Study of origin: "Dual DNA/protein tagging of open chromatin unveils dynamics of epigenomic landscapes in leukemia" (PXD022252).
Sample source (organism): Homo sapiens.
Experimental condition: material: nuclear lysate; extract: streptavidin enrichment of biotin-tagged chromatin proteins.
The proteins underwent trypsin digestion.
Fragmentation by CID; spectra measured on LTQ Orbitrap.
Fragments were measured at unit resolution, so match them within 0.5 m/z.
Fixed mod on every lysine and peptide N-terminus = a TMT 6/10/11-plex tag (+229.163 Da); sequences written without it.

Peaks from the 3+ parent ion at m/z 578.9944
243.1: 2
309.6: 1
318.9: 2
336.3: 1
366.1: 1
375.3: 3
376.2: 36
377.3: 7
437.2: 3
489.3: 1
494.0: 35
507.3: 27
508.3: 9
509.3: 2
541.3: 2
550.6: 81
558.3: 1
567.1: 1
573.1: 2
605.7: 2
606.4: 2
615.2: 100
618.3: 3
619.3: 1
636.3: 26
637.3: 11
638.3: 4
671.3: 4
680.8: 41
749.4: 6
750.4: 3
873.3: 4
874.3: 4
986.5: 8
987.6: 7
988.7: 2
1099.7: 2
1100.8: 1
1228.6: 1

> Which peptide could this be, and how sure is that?
EALQSDLLEMK
Conf.: high, 99%

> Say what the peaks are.
- b9++, 615.2
- b8++, 550.6
- b10++, 680.8
- y1, 376.2
- b7++, 494.0
- y2, 507.3
- y3, 636.3
- y3 iso1, 637.3
- y2 iso1, 508.3
- b7, 986.5
- y1 iso1, 377.3
- y4, 749.4
- b6, 873.3
- b4, 671.3
- y4++, 375.3
- b6++, 437.2
- y4 iso1, 750.4
- y3-H2O, 618.3
- precursor-H2O+++, 573.1
- y3-H2O iso1, 619.3
- b9, 1228.6

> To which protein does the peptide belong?
GRIP and coiled-coil domain-containing protein 2 (GCC2, Q8IWJ2), residues 855 to 865.

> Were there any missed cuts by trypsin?
The peptide contains none.

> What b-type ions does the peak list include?
b4, b6, b7, b8, b9 and b10.